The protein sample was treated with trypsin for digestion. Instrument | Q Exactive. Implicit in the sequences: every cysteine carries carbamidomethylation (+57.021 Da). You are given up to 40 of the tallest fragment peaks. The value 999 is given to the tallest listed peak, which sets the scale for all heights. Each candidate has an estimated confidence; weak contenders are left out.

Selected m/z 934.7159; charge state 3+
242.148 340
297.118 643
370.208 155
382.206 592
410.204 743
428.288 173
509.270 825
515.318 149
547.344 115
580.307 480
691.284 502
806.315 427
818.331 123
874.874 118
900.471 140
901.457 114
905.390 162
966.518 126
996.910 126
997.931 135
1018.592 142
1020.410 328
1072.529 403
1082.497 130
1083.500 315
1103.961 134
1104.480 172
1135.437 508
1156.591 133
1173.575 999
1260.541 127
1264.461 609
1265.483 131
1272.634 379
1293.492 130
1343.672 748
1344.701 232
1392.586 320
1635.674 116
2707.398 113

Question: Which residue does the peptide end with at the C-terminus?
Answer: R, that is, arginine.

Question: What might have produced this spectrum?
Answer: AFDDM(ox)TLDELNEKEDDVDEEEER (confident, 99%)

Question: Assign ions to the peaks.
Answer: y5 at 691.284, y6 at 806.315, y13++ at 818.331, y14++ at 874.874, y7 at 905.390, y16++ at 996.910, y8 at 1020.410, y18++ at 1103.961, y9 at 1135.437, y10 at 1264.461, y11 at 1392.586, y13 at 1635.674

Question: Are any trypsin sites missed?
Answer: 1 in total, after K13.

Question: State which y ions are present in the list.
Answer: y5, y6, y7, y8, y9, y10, y11, y13, y14, y16 and y18.

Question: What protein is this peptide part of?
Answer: Viral IAP-associated factor homolog,Phosducin-like protein 3,Phosducin-like protein 2 (MEDL_53262, A0A8S3UFR4), residues 49 to 71.